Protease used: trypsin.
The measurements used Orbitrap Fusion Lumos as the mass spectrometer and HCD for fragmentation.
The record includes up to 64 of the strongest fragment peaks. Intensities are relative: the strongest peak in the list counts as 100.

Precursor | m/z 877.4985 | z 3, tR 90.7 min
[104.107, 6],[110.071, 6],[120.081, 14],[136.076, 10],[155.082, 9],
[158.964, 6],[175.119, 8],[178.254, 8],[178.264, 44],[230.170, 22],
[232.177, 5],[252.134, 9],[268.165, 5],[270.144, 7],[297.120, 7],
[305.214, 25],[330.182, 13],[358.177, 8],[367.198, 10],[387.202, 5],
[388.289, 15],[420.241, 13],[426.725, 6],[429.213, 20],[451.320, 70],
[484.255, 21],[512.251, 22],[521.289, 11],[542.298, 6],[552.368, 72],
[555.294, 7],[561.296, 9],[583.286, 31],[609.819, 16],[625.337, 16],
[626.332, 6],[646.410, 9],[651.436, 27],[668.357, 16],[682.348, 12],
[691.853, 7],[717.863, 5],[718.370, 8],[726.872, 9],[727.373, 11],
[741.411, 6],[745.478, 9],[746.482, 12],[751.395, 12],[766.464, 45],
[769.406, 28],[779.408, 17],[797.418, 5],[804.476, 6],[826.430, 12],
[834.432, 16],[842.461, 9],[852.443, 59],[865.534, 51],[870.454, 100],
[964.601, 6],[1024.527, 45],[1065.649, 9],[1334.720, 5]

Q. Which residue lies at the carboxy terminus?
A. Lysine, i.e. K.

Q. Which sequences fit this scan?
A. [TMTpro]-DTFTTPGPPYALTVVDVTK[TMTpro] - highly likely

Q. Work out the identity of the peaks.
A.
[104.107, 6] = ?,[110.071, 6] = ?,[120.081, 14] = imm F,[136.076, 10] = imm Y,[155.082, 9] = internal PG,
[158.964, 6] = ?,[175.119, 8] = ?,[178.254, 8] = ?,[178.264, 44] = ?,[230.170, 22] = ?,
[232.177, 5] = ?,[252.134, 9] = internal PGP,[268.165, 5] = ?,[270.144, 7] = ?,[297.120, 7] = ?,
[305.214, 25] = cleaved tag,[330.182, 13] = ?,[358.177, 8] = internal PPY,[367.198, 10] = ?,[387.202, 5] = ?,
[388.289, 15] = ?,[420.241, 13] = b1+,[426.725, 6] = ?,[429.213, 20] = internal PPYA,[451.320, 70] = y1+,
[484.255, 21] = ?,[512.251, 22] = internal PGPPY,[521.289, 11] = b2+,[542.298, 6] = internal PPYAL,[552.368, 72] = y2+,
[555.294, 7] = ?,[561.296, 9] = ?,[583.286, 31] = internal PGPPYA,[609.819, 16] = ?,[625.337, 16] = ?,
[626.332, 6] = ?,[646.410, 9] = ?,[651.436, 27] = y3+,[668.357, 16] = b3+,[682.348, 12] = ?,
[691.853, 7] = ?,[717.863, 5] = ?,[718.370, 8] = ?,[726.872, 9] = ?,[727.373, 11] = ?,
[741.411, 6] = a4+,[745.478, 9] = ?,[746.482, 12] = ?,[751.395, 12] = b4-H2O+,[766.464, 45] = y4+,
[769.406, 28] = b4+,[779.408, 17] = ?,[797.418, 5] = ?,[804.476, 6] = ?,[826.430, 12] = ?,
[834.432, 16] = ?,[842.461, 9] = a5+,[852.443, 59] = b5-H2O+,[865.534, 51] = y5+,[870.454, 100] = b5+,
[964.601, 6] = y6+,[1024.527, 45] = b7+,[1065.649, 9] = y7+,[1334.720, 5] = ?

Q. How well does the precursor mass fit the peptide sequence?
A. The m/z should be 877.4906 in theory, so the error is +9.0 ppm.

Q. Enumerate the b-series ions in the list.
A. b1, b2, b3, b4, b5 and b7.

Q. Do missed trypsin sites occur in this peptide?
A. It has none.